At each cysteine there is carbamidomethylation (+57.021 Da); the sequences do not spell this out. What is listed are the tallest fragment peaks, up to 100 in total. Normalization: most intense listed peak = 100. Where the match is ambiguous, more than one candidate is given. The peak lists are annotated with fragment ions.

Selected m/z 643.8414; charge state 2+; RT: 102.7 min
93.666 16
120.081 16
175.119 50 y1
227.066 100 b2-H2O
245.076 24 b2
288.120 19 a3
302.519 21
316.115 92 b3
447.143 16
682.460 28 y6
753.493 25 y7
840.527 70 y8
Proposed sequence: (ac)-SDAMSAPILLAR [very high, 99%]
Mods: acetylation on the N-terminus; Formula: C55H95N15O18S; Monoisotopic mass: 1285.6700 Da; Precursor mass error: -1.4 ppm; Bond coverage: 6 of 11

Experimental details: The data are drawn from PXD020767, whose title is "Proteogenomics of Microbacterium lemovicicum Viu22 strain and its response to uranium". This sample is of Microbacterium sp. LEw-1055 origin. The sample: strain: Viu22. Digestion: trypsin. Instrument: Q Exactive HF.